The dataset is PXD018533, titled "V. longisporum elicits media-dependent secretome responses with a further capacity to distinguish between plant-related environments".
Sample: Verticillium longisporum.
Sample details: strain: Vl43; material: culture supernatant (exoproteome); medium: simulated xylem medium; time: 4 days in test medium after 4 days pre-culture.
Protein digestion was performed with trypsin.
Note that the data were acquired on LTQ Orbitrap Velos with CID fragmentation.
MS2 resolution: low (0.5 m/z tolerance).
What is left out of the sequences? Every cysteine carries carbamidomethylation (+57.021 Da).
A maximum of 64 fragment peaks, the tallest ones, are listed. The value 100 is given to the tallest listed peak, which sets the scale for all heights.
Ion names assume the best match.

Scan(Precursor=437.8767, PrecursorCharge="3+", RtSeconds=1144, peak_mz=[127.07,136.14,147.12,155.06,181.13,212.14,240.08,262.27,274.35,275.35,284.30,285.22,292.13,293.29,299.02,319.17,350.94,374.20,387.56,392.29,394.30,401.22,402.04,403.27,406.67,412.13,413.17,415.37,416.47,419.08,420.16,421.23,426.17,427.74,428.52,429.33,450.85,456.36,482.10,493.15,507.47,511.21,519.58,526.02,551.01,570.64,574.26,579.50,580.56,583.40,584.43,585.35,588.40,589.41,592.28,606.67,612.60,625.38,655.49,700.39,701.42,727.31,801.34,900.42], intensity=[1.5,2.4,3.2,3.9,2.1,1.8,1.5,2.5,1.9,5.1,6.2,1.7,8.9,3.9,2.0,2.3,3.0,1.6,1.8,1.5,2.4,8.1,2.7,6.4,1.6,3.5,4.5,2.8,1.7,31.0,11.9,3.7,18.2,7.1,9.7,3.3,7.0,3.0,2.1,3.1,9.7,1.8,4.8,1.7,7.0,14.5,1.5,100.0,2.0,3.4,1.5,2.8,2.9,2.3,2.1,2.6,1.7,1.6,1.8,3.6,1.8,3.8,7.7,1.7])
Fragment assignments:
y1	147.12
b2	155.06
y7(2+)	401.22
b5	412.13
y12(3+)	419.08
b9(2+)	428.52
y8(2+)	450.85
y9(2+)	507.47
y11-18(2+) or y11-17(2+)	570.64
y11(2+)	579.50
b12(2+)	583.40
y5	585.35
y6	700.39
y6 M+1	701.42
b8	727.31
y7	801.34
y8	900.42
Likeliest peptide: GPGSLVTDEGHDK (0.99)
Calculated mass: 1310.6103 Da
Backbone bonds with an ion: 9 of 12
Order not fixed by the main ion series: G3-S4, G10-D12